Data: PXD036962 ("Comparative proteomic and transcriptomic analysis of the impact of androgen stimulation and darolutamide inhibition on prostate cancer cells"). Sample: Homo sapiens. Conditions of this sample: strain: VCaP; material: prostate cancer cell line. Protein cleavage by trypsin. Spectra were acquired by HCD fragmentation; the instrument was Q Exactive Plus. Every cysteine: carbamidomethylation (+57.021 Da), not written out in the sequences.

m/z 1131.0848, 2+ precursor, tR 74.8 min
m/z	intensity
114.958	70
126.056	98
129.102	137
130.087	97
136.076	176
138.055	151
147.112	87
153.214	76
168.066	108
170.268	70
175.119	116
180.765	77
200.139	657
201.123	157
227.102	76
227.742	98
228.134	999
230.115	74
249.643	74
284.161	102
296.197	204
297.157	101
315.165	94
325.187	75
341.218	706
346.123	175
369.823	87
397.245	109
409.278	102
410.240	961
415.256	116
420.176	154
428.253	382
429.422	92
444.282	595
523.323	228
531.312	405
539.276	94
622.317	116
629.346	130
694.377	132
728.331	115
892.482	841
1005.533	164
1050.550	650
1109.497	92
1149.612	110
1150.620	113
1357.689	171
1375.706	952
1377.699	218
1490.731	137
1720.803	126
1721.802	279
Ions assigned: y1-H2O at 129.102 | y1-NH3 at 130.087 | immonium Y at 136.076 | y1 at 147.112 | a2 at 200.139 | internal-LS at 201.123 | internal-PE at 227.102 | b2 at 228.134 | b3 at 341.218 | internal-TED at 346.123 | b4-H2O at 410.240 | internal-LSIT at 415.256 | b4 at 428.253 | y4 at 444.282 | b5-H2O at 523.323 | y5 at 531.312 | y6 at 694.377 | y8 at 892.482 | y10 at 1050.550 | y11 at 1149.612 | y11 isotope at 1150.620 | y13-H2O at 1357.689 | y13 at 1375.706 | y14 at 1490.731 | y16 at 1720.803
Top hit: NLLSITEDPEVGTPTYSPSLK (prob. 0.99)
Modified residues: none; Theoretical neutral mass: 2260.1475 Da; Precursor mass error: +3.4 ppm; Matched intensity: 73%; Cleavages seen: 13 of 20; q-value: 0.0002; Organism: Homo sapiens; Observed mass: 2260.155 Da